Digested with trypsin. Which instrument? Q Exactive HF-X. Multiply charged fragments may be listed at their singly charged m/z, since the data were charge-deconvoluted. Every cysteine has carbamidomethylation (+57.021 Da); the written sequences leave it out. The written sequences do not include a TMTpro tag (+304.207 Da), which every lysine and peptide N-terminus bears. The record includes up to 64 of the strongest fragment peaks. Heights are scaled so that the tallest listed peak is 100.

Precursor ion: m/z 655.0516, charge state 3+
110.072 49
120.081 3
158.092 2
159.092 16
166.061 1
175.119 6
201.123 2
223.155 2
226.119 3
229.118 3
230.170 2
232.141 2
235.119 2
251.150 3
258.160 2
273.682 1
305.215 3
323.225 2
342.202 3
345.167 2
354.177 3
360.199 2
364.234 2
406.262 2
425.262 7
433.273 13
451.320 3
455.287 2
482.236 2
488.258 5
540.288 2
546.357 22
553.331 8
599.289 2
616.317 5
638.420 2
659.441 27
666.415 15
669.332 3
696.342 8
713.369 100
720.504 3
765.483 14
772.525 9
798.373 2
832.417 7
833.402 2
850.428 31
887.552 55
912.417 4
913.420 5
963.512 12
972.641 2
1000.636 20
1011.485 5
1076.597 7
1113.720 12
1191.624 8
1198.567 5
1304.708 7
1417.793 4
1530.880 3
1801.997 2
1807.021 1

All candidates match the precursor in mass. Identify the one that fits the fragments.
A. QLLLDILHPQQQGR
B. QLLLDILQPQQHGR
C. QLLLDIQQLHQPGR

A, i.e. QLLLDILHPQQQGR. Matched b and y ions stand at 20 for A, 16 for B and 14 for C.

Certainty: almost certain, 99%
Identified fragments: imm. H 110.072 | y1-NH3 158.092 | y1 175.119 | internal-LD-CO 201.123 | internal-LH-CO 223.155 | internal-PQ 226.119 | internal-LD 229.118 | y2 232.141 | internal-HP 235.119 | internal-LH 251.150 | intact tag 305.215 | internal-LLD 342.202 | internal-PQQ 354.177 | y3 360.199 | internal-ILH 364.234 | b1 433.273 | internal-LLLD 455.287 | internal-PQQQ 482.236 | y4 488.258 | b2 546.357 | y5-NH3 599.289 | y5 616.317 | b3 659.441 | y6-NH3 696.342 | y6 713.369 | b4 772.525 | y7-NH3 833.402 | y7 850.428 | b5 887.552 | y8 963.512 | a6 972.641 | b6 1000.636 | y9 1076.597 | b7 1113.720 | y10 1191.624 | y11 1304.708 | y12 1417.793 | y13 1530.880